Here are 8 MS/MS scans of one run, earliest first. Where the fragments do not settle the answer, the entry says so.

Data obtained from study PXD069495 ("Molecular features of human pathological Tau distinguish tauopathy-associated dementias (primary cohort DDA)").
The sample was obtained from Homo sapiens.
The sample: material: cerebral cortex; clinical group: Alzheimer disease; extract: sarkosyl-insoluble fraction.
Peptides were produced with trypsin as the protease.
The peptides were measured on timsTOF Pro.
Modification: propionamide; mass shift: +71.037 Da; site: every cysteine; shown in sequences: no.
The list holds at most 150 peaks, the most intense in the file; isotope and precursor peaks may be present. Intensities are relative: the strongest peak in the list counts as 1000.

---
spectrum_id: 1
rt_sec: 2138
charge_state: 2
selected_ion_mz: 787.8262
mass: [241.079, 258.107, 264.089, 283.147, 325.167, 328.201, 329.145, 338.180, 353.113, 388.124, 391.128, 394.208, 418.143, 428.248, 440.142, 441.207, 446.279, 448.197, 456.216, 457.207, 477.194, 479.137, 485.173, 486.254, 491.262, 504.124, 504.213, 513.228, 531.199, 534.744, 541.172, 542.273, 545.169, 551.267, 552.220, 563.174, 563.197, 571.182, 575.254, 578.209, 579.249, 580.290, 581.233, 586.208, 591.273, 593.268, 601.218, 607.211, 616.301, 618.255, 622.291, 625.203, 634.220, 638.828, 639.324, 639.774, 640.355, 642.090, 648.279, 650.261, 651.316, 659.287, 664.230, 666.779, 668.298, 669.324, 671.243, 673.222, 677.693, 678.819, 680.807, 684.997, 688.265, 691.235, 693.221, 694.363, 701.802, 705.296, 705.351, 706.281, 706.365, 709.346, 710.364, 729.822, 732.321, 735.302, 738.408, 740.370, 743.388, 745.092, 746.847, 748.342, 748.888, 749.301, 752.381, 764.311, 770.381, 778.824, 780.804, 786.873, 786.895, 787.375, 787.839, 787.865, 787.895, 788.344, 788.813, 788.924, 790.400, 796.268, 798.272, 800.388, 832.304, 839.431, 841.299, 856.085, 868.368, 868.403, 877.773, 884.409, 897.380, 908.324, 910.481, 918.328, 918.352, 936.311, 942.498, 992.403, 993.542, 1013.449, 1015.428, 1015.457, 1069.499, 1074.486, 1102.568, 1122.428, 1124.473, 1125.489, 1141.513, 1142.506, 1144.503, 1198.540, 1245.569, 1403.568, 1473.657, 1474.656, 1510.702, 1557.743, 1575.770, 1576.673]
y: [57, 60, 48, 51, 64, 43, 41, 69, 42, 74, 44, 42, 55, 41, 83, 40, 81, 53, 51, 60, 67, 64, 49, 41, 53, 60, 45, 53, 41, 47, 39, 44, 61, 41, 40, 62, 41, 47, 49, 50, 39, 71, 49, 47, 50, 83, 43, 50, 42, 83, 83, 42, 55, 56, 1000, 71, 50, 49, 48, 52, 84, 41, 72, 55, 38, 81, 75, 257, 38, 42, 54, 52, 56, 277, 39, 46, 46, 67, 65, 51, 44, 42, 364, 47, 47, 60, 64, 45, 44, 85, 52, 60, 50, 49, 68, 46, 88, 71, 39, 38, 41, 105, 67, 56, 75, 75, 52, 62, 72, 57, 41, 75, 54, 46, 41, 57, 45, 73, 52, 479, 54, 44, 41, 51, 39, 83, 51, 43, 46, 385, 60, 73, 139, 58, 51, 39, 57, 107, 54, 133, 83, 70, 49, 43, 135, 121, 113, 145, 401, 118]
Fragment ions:
338.180 → y2
542.273 → y4
639.324 → y5
710.364 → y6
884.409 → y7
1013.449 → y8
1141.513 → y9
701.802 → y11²⁺
691.235 → b6
936.311 → b8
622.291 → y5-NH3
1124.473 → y9-NH3
545.169 → b5-NH3
673.222 → b6-H2O
908.324 → a8
778.824 → p-H2O²⁺
Sequences that fit: {"GDSCQECAPGFYR": 0.99}
Calculated monoisotopic mass: 1573.6290 Da | Cleavages seen: 8 of 12 | Neutral mass: 1573.638 Da | Residues whose order the peaks leave open: G1-D2, S3-C4, G10-F11, Y12-R13

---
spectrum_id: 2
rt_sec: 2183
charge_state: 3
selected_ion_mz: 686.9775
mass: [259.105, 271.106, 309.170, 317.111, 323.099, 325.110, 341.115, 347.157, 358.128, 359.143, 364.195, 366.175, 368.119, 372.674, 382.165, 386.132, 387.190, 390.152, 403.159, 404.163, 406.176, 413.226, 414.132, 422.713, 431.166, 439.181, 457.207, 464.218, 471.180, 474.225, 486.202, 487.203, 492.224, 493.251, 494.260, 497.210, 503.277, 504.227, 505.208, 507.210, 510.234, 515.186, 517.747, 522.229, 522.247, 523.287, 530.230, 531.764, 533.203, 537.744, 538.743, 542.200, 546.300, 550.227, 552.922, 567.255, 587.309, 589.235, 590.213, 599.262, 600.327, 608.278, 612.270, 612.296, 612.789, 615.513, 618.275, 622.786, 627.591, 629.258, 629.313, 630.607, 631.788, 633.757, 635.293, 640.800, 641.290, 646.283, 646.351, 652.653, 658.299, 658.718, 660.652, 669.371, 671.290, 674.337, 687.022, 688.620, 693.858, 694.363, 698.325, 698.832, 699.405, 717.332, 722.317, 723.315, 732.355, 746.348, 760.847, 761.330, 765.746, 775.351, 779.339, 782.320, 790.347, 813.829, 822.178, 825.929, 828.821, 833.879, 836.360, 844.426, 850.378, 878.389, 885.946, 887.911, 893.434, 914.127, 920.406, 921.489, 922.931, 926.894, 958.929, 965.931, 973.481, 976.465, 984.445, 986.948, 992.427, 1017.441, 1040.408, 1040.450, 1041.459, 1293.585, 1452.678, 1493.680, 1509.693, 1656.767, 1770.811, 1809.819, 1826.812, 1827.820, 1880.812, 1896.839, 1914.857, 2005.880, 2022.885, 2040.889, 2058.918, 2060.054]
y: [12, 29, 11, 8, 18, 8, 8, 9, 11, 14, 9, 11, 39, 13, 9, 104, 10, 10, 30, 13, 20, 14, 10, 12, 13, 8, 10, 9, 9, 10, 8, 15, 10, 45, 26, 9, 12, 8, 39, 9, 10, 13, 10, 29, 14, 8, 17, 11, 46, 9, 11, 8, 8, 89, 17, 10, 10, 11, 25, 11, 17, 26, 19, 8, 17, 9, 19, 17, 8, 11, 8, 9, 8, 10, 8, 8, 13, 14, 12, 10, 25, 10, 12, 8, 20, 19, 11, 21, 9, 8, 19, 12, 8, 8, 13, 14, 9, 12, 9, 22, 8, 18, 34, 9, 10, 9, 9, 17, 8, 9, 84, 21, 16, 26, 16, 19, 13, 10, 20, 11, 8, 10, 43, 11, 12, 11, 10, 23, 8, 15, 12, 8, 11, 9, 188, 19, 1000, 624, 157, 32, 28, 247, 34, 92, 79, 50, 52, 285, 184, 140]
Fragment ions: none made
Sequences that fit: no reliable match
Neutral mass: 2057.911 Da

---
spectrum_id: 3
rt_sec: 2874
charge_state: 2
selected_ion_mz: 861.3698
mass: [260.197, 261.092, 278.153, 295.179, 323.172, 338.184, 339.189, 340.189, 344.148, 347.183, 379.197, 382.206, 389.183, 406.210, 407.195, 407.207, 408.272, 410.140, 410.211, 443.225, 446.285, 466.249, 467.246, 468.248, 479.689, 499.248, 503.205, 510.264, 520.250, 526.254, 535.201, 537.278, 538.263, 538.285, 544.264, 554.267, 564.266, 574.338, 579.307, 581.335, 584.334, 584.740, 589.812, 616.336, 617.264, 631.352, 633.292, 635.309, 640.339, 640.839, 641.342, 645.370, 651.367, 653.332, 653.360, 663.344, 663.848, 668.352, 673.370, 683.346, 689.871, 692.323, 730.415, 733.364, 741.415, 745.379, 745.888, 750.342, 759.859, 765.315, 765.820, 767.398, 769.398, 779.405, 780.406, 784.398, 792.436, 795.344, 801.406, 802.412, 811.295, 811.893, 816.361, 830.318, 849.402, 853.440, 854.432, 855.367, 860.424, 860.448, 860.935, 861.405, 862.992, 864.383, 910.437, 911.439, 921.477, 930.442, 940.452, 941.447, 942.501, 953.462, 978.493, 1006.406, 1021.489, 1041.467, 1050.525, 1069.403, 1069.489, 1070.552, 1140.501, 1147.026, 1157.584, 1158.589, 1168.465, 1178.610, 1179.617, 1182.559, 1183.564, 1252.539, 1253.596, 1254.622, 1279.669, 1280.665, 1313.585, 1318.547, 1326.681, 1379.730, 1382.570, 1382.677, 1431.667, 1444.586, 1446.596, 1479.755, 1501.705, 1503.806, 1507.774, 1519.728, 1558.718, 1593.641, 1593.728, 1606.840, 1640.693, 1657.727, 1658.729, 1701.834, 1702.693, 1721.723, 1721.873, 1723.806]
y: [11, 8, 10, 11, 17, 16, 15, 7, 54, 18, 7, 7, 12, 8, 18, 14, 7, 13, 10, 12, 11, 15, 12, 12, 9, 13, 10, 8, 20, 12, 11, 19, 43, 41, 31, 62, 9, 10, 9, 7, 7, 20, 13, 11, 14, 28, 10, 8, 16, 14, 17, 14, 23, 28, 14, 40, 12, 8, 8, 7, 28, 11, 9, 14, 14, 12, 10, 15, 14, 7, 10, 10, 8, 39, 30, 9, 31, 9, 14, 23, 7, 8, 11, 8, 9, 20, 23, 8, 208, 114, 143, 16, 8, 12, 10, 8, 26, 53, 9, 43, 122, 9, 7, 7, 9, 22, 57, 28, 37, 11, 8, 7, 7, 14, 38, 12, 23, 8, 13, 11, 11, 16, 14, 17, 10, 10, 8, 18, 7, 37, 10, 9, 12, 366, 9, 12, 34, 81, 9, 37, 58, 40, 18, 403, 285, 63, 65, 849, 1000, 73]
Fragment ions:
278.153 → y2
407.195 → y3
554.267 → y4
653.332 → y5
910.437 → y7
1041.467 → y8
1446.596 → y11
1593.641 → y12
1069.403 → b8
535.201 → b8²⁺
1168.465 → b9
584.740 → b9²⁺
1444.586 → b11
389.183 → y3-H2O
617.264 → b5-CH4SO
1721.723 → p
911.439 → y7 isotope
Sequences that fit: {"KM[+15.9949]EM[+15.9949]EMEQVFEMK": 0.55, "KMEM[+15.9949]EM[+15.9949]EQVFEMK": 0.25, "KM[+15.9949]EMEM[+15.9949]EQVFEMK": 0.10}
These differ only in where the modification sits.
Neutral mass: 1720.725 Da

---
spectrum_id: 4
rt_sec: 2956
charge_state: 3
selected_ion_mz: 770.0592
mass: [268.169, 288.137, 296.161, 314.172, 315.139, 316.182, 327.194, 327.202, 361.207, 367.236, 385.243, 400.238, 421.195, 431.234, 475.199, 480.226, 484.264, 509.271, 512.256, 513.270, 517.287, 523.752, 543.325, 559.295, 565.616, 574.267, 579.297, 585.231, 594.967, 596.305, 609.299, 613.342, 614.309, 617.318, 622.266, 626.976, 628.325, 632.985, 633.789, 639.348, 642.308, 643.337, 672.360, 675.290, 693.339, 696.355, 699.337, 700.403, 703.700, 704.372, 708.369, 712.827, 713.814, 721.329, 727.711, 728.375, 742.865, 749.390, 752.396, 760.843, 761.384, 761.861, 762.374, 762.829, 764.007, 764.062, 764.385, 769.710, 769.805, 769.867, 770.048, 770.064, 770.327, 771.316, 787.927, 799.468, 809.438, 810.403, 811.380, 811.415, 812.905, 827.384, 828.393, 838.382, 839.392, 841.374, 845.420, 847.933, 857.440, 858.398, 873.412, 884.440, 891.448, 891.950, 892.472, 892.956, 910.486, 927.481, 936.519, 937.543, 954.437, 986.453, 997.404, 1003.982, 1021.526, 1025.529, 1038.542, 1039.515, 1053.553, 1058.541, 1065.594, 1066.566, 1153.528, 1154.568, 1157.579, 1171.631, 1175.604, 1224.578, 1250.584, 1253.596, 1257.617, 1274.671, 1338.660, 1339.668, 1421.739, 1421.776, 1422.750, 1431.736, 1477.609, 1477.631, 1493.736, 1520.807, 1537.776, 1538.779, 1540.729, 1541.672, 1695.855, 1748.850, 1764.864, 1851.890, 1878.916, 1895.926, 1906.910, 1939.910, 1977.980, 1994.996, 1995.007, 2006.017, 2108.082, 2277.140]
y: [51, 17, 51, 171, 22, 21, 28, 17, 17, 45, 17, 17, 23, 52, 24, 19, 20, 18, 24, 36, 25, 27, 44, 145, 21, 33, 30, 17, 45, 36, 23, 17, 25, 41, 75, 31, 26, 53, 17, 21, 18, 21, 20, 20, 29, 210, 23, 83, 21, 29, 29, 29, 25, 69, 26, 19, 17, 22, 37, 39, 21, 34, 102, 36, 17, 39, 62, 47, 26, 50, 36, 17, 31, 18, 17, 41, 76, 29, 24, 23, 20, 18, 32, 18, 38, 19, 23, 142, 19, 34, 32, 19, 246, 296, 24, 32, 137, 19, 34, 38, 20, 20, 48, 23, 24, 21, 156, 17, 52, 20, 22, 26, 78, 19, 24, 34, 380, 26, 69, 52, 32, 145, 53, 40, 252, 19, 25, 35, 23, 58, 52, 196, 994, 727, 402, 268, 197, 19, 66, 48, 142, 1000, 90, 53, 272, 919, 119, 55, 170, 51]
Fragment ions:
431.234 → y4
559.295 → y5
696.355 → y6
809.438 → y7
910.486 → y8
1038.542 → y9
1175.604 → y10
1274.671 → y11
1421.739 → y12
1520.807 → y13
847.933 → y14²⁺
891.448 → y15²⁺
1895.926 → y16
1994.996 → y17
2108.082 → y18
314.172 → b3
614.309 → b6
892.472 → y8-H2O
1021.526 → y9-NH3
579.297 → y10-H2O²⁺
752.396 → y13-NH3²⁺
1764.864 → y15-NH3
1878.916 → y16-NH3
1977.980 → y17-NH3
296.161 → b3-H2O
509.271 → b5-H2O
596.305 → b6-H2O
1253.596 → b11-NH3
764.062 → p-H2O³⁺
764.385 → p-NH3³⁺
327.202 → int IVN
475.199 → int VNSC
891.950 → y15²⁺ isotope
1422.750 → y12 isotope
Sequences that fit: {"EAIVNSCVFVHQTLHQANAR": 0.99}
Calculated monoisotopic mass: 2307.1542 Da | Cleavages seen: 15 of 19 | Neutral mass: 2307.156 Da | Residues whose order the peaks leave open: E1-A2, A17-R20

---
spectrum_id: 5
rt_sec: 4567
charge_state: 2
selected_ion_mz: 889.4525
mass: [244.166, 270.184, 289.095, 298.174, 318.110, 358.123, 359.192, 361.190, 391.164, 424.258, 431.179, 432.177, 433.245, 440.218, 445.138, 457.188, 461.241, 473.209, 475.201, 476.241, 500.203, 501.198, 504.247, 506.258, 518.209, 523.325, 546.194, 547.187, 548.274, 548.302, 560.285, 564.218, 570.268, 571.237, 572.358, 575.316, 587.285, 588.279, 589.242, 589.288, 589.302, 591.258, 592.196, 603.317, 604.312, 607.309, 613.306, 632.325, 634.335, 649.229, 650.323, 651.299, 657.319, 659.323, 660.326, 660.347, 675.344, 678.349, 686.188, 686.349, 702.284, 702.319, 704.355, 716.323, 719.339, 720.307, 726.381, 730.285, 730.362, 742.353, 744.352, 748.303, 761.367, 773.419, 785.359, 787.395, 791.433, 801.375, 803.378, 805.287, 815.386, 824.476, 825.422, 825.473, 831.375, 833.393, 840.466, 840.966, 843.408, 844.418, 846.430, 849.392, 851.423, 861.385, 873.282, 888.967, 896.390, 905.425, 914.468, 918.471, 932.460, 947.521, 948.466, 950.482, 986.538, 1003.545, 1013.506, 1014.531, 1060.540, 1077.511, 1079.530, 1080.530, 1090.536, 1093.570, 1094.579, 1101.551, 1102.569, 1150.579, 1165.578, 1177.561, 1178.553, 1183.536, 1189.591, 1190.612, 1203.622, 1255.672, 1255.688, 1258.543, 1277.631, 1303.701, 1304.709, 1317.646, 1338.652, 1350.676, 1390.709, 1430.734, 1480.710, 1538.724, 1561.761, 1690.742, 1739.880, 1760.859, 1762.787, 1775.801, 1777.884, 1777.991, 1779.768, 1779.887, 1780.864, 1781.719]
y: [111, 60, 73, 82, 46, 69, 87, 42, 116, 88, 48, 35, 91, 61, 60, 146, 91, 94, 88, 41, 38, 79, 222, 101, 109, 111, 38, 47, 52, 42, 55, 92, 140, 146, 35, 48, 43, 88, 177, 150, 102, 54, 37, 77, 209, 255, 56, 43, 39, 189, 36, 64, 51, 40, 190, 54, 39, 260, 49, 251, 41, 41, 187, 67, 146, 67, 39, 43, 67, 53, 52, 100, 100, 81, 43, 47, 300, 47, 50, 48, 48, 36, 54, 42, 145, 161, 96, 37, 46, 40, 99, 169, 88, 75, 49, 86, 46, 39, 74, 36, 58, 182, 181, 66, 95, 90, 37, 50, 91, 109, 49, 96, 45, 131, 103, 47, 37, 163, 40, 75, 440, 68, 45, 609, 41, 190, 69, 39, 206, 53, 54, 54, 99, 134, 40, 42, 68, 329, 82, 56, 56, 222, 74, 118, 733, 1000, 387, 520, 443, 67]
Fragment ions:
361.190 → y3
589.288 → y5
660.326 → y6
773.419 → y7
1060.540 → y9
1317.646 → y11
659.323 → y11²⁺
1480.710 → y12
298.174 → b3
461.241 → b4
589.302 → b5
1189.591 → b10
650.323 → y11-H2O²⁺
270.184 → a3
433.245 → a4
1777.884 → p
Sequences that fit: {"SPLYQECILAEVEGR": 0.85, "anything else": 0.15}
Calculated monoisotopic mass: 1776.8716 Da | Cleavages seen: 8 of 14 | Neutral mass: 1776.890 Da | Residues whose order the peaks leave open: S1-L3, C7-I8, E11-V12, E13-R15
Apparently also in the isolation window: CNSVLPGFIATPMTQK, charge 2, m/z 889.45; its peaks: b2 289.095, b5 588.279, y5 604.312, b7 742.353, y10 1093.570, y12 1303.701

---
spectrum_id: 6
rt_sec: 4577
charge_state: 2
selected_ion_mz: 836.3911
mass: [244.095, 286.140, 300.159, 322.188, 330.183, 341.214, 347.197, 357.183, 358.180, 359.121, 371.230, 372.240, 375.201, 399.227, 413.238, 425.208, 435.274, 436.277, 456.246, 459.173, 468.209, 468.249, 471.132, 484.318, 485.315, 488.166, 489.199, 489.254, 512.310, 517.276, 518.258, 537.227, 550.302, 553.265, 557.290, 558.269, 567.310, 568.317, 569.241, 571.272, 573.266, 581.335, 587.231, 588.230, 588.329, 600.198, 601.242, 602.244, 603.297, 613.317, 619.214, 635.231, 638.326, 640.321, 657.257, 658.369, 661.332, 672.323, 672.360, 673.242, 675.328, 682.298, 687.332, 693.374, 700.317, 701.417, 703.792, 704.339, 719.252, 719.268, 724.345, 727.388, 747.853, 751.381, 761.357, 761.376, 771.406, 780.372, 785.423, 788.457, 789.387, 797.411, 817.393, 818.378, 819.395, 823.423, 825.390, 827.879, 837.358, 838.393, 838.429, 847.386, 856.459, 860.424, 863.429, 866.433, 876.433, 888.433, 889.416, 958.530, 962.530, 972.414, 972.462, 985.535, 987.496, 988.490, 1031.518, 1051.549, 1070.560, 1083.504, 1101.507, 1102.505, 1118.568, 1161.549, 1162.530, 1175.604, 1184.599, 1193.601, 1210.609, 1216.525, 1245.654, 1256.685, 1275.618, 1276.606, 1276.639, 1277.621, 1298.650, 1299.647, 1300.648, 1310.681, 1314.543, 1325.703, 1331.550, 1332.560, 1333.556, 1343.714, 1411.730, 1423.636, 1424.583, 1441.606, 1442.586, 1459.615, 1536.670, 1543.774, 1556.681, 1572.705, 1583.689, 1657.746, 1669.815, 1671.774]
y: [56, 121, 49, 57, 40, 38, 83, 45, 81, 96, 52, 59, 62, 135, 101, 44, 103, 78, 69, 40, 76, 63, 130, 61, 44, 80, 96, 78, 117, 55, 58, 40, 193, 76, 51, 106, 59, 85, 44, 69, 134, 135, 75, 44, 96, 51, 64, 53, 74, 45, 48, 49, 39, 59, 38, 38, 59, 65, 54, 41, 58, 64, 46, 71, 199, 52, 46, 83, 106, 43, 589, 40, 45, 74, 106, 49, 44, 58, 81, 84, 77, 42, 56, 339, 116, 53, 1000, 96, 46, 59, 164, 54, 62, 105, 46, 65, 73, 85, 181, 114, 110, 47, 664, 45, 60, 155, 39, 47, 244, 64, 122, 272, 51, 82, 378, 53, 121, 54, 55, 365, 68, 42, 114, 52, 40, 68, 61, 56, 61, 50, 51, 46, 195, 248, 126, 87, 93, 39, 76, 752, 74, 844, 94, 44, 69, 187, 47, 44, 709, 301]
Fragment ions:
322.188 → y2
435.274 → y3
550.302 → y4
724.345 → y5
825.390 → y6
972.462 → y7
1101.507 → y8
1216.525 → y9
1331.550 → y10
1459.615 → y11
1572.705 → y12
341.214 → b3
456.246 → b4
571.272 → b5
700.317 → b6
847.386 → b7
1083.504 → y8-H2O
1314.543 → y10-NH3
1441.606 → y11-H2O
1442.586 → y11-NH3
553.265 → b5-H2O
682.298 → b6-H2O
672.323 → a6
819.395 → a7
827.879 → p-NH3²⁺
1671.774 → p
244.095 → int QD
359.121 → int QDD
488.166 → int QDDE
1332.560 → y10 isotope
1333.556 → y10 2nd isotope
Sequences that fit: {"VLQDDEFTCDLFR": 0.99}
Calculated monoisotopic mass: 1670.7610 Da | Cleavages seen: 11 of 12 | Neutral mass: 1670.768 Da | Residues whose order the peaks leave open: F12-R13

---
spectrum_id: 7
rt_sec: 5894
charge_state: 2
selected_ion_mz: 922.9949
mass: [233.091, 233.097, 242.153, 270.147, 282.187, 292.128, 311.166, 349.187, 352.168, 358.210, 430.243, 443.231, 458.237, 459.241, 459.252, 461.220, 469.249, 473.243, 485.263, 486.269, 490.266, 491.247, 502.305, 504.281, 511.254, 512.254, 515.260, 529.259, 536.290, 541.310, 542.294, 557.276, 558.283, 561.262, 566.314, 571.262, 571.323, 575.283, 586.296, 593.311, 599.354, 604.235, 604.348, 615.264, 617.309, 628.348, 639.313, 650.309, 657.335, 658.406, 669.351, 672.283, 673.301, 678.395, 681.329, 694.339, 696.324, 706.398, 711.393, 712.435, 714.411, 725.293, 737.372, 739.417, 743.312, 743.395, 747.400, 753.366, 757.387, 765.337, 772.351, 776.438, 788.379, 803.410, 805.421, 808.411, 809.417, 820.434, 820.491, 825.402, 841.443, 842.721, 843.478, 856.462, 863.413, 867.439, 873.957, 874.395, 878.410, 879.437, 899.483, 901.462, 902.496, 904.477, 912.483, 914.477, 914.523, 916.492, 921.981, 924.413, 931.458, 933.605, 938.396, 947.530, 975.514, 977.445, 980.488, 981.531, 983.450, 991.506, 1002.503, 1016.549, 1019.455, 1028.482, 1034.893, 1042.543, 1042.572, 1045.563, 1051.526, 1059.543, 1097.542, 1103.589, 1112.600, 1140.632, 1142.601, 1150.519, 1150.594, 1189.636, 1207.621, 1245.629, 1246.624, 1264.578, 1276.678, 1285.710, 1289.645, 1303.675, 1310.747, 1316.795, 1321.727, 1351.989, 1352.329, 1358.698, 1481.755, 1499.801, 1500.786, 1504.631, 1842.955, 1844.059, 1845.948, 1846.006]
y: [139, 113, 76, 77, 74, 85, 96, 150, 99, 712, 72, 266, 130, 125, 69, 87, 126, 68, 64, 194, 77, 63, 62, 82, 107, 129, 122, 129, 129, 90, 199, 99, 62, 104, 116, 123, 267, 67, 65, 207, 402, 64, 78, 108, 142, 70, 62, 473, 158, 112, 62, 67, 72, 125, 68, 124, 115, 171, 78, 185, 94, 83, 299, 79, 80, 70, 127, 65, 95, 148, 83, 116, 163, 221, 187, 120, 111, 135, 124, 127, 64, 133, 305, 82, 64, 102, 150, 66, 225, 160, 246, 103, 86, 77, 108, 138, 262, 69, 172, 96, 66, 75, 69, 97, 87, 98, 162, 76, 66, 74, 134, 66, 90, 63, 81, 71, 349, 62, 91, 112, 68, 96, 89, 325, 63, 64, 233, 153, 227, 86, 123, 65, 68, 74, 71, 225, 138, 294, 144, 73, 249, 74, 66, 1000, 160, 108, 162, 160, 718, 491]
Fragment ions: none made
Sequences that fit: no confident match
Neutral mass: 1843.975 Da

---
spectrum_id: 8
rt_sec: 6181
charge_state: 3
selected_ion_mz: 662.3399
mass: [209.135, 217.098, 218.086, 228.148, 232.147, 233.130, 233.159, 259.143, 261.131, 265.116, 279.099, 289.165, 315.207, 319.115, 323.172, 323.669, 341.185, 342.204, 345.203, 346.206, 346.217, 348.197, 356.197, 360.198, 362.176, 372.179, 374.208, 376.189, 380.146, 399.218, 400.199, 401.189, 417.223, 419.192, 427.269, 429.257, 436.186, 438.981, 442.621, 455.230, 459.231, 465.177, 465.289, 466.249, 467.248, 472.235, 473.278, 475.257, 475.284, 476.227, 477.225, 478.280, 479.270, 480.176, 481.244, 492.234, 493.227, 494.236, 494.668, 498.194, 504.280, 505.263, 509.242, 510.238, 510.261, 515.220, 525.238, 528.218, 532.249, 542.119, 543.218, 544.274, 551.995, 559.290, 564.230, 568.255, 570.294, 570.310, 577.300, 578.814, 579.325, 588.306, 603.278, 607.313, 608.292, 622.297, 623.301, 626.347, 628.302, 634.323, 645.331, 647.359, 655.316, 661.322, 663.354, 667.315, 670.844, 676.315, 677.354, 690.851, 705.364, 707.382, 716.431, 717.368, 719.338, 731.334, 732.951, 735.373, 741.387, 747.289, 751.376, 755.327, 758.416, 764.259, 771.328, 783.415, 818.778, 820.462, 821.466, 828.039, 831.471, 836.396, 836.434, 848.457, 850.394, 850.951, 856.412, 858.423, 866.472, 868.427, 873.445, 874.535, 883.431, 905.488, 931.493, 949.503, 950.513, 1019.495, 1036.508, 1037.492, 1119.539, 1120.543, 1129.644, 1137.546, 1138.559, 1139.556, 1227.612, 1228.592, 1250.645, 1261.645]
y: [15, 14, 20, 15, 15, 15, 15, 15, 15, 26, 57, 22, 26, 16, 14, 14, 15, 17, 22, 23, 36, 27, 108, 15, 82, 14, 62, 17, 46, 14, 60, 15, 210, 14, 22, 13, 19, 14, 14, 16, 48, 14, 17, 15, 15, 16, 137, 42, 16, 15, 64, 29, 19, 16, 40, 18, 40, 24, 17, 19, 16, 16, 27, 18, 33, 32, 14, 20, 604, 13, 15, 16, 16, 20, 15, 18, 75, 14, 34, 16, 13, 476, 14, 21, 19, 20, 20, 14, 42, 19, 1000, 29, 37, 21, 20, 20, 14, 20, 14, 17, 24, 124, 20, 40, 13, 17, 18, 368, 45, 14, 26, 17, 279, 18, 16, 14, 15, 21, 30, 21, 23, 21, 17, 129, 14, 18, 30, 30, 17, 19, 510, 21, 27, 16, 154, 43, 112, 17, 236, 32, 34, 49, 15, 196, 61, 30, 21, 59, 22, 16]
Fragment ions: none made
Sequences that fit: unidentified
Neutral mass: 1983.998 Da